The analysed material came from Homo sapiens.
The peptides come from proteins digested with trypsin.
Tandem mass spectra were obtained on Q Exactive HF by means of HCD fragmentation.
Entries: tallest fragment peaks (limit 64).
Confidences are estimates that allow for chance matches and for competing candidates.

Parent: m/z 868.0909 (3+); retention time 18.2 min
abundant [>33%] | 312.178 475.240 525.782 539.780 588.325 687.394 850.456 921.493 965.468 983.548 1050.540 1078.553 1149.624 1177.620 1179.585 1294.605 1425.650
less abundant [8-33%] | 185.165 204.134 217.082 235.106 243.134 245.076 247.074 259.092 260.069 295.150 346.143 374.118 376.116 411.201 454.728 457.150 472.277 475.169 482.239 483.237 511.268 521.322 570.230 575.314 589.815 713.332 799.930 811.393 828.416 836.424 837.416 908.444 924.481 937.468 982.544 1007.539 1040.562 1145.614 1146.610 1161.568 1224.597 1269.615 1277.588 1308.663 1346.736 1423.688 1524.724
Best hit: GPPLREGEELVMDEEAYVLYHR
Estimated confidence: confident, 99%
Other candidates: none in contention
Calculated monoisotopic mass: 2601.2533 Da | Error: -0.9 ppm | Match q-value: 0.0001 | Neutral mass: 2601.251 Da
Peak identities:
int. DE-CO: 217.082
int. AY: 235.106
int. EL: 243.134
int. DE: 245.076
int. MD: 247.074
int. EE: 259.092
y2-NH3: 295.150
y2: 312.178
int. VMD: 346.143
int. DEE: 374.118
int. MDE: 376.116
y3: 475.240
b9^2+: 483.237
b5: 521.322
b10^2+: 539.780
y4: 588.325
y5: 687.394
y11^2+: 713.332
b8: 836.424
y6: 850.456
y7: 921.493
a9: 937.468
b9: 965.468
y8: 1050.540
b10: 1078.553
a11: 1149.624
y9-H2O: 1161.568
b11: 1177.620
y9: 1179.585
y20^2+: 1224.597
y10-NH3: 1277.588
y10: 1294.605
b12: 1308.663
b13: 1423.688
y11: 1425.650
y12: 1524.724